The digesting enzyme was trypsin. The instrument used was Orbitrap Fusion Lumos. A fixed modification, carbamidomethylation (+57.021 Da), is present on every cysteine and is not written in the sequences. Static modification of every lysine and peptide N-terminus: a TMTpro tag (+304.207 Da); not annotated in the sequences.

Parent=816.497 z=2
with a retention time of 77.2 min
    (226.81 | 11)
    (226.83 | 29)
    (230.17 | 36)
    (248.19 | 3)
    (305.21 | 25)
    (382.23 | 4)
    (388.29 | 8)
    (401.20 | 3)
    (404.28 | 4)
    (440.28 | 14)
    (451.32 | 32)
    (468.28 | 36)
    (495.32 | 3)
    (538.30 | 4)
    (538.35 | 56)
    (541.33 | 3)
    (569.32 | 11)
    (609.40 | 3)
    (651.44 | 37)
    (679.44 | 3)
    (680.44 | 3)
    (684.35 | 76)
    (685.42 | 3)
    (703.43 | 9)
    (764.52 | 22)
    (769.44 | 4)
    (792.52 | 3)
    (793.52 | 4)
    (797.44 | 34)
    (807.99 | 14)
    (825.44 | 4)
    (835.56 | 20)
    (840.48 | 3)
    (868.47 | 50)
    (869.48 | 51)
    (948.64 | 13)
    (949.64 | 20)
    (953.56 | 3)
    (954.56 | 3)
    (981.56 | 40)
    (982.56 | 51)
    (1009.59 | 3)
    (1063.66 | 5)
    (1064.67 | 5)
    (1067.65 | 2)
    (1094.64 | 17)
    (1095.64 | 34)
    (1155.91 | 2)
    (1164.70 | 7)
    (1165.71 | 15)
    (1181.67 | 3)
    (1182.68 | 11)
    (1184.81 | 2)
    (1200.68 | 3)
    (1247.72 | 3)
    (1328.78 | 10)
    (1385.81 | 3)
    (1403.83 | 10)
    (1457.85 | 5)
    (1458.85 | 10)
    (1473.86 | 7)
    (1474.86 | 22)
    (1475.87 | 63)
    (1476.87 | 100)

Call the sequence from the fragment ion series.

The 2+ precursor at m/z 816.497 corresponds to a neutral mass of 1630.979 Da.

y series, C-terminal residue first, counted from water plus a proton (19.018):
y1 451.32: +432.30 = K(+304.21)
y2 538.35: +87.03 = S
y3 651.44: +113.09 = L/I
y4 764.52: +113.08 = L/I
y5 835.56: +71.04 = A
y6 948.64: +113.08 = L/I
y7 1063.66: +115.02 = D
From: last y ion; to: whole peptide (MH+); difference: 568.33 = possibly T + Y, after taking off the terminal +304.21 (order not shown)

Series: b; read from: N-terminus; start: a proton (1.007):
b1 468.28: +467.27 = Y with the terminal +304.21
b2 569.32: +101.04 = T
b3 684.35: +115.03 = D
b4 797.44: +113.09 = L/I
b5 868.47: +71.03 = A
b6 981.56: +113.09 = L/I
b7 1094.64: +113.08 = L/I
b8 1181.67: +87.03 = S
From: last b ion; to: whole peptide (MH+ - H2O); difference: 432.31 = K(+304.21)

The match is YTDIALLSK (calculated mass 1630.979 Da). The ladders do not distinguish L from I.

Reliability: confident
Matched peaks: 305.21 whole tag, 401.20 TDIA internal, 440.28 a1, 451.32 y1, 468.28 b1, 538.35 y2, 541.33 a2, 569.32 b2, 651.44 y3, 684.35 b3, 764.52 y4, 769.44 a4, 797.44 b4, 835.56 y5, 840.48 a5, 868.47 b5, 869.48 b5 isotope, 948.64 y6, 953.56 a6, 954.56 a6 isotope, 981.56 b6, 1063.66 y7, 1064.67 y7 isotope, 1094.64 b7, 1181.67 b8